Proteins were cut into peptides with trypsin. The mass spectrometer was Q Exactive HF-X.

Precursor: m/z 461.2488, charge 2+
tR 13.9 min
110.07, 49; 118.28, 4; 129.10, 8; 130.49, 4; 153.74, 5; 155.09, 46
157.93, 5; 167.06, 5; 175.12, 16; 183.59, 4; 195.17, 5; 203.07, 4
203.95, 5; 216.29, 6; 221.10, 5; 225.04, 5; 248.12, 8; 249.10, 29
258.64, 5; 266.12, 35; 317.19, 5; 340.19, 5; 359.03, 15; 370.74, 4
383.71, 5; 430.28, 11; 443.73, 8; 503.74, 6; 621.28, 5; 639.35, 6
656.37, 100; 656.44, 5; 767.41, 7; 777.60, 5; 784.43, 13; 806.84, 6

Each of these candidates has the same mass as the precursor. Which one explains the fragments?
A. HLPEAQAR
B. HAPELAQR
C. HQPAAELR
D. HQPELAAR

Answer: D
Matched b and y ions stand at 2 for A, 2 for B, 4 for C and 6 for D.

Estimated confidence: confident, 99%
Assignments: [(110.07, "immonium H"), (175.12, "y1"), (248.12, "b2-H2O"), (249.10, "b2-NH3"), (266.12, "b2"), (317.19, "y3"), (340.19, "internal PEL"), (383.71, "y7-H2O++"), (430.28, "y4"), (639.35, "y6-NH3"), (656.37, "y6"), (767.41, "y7-NH3"), (784.43, "y7")]